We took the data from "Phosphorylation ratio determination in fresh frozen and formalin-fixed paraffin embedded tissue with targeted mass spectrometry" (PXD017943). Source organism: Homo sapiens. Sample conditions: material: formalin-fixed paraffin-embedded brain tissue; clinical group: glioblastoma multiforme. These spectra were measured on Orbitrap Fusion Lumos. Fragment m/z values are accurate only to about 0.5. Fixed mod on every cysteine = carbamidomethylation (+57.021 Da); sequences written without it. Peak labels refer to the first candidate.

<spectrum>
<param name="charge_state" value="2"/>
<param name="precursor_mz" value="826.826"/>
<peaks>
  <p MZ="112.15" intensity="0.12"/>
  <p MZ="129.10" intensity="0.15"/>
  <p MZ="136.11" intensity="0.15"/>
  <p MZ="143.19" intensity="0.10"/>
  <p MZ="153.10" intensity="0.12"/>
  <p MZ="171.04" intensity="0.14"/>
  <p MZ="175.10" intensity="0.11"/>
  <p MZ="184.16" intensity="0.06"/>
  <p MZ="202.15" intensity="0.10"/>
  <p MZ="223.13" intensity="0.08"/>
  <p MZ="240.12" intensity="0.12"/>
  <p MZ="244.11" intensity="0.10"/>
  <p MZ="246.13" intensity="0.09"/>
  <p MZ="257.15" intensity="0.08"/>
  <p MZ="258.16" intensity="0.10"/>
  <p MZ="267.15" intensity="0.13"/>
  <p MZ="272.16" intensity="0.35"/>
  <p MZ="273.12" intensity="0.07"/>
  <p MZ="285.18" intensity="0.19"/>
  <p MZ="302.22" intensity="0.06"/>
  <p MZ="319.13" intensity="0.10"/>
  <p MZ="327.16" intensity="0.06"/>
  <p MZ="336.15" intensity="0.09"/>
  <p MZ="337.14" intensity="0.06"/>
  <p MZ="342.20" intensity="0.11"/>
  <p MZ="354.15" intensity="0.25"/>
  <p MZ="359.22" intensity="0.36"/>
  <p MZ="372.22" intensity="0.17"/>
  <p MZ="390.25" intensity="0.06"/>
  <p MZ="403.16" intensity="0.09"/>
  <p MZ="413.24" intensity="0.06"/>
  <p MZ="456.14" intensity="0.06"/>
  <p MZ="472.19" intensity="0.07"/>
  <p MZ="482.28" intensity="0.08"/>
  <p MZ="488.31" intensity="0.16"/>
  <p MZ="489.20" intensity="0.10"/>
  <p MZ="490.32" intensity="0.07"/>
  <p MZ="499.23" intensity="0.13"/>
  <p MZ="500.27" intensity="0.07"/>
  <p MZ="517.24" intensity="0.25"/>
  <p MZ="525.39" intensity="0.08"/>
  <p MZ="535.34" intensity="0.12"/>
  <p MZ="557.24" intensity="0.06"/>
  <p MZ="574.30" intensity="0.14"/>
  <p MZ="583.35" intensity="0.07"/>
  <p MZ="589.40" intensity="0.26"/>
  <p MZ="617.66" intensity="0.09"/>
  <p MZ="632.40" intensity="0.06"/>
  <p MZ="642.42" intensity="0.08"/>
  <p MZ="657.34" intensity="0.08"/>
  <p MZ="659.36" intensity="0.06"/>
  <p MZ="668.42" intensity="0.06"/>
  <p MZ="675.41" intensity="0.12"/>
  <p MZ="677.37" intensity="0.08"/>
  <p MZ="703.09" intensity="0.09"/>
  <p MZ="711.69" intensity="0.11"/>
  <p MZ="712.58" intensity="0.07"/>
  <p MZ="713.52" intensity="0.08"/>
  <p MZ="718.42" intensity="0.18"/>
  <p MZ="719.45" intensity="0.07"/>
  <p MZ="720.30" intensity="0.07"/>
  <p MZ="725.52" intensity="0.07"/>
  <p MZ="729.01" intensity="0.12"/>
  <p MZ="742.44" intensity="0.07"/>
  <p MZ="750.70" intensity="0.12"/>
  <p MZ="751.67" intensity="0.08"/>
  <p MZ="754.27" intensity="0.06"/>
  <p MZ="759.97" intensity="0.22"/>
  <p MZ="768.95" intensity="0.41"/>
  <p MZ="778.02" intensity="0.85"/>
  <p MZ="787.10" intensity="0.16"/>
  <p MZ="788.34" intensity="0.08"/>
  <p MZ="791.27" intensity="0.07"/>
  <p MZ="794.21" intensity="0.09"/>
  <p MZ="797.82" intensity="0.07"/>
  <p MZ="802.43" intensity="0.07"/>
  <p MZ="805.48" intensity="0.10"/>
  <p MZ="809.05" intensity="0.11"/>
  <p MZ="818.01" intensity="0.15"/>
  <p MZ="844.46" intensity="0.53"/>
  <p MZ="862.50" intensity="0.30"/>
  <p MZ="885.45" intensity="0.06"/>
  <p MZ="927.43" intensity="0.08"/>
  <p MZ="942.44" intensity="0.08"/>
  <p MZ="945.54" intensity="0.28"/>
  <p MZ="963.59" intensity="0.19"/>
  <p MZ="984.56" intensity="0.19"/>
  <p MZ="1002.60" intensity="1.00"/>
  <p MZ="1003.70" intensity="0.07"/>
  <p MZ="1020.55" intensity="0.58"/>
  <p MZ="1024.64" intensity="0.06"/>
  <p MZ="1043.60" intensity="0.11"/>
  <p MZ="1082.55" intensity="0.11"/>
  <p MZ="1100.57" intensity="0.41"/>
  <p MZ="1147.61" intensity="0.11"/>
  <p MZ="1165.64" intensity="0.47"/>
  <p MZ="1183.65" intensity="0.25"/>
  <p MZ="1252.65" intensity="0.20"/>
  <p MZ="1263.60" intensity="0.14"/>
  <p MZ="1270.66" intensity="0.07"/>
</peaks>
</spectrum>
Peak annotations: 136.11: imm(Y) | 175.10: y1 | 184.16: b3-H2O | 202.15: b3 | 272.16: y2 | 285.18: b4-H2O | 342.20: y3-NH3 | 359.22: y3 | 372.22: b5-H2O | 390.25: b5 | 488.31: y4 | 525.39: a6 | 535.34: b6-H2O | 589.40: y5 | 632.40: y11++ | 718.42: y6 | 719.45: y6 isotope | 778.02: precursor-H3PO4++ | 818.01: precursor-H2O++ | 844.46: y8-H3PO4 | 885.45: y7 | 942.44: y8 | 945.54: y9-H3PO4 | 1002.60: y10-H3PO4 | 1003.70: y10-H3PO4 isotope | 1043.60: y9 | 1082.55: y10-H2O | 1100.57: y10 | 1147.61: b12-H2O | 1165.64: y11-H3PO4 or b12 | 1252.65: y12-H3PO4 | 1263.60: y11
First choice: GGSTSYGTGS(ph)ETESPR
Match confidence: 55%
Runners-up: GGSTSYGT(ph)GSETESPR (prob. 30%); GGSTS(ph)YGTGSETESPR (prob. 5%); GGST(ph)SYGTGSETESPR (prob. 5%)
Protein: Fibrinogen alpha chain (FGA, P02671) | Measured neutral mass: 1651.637 Da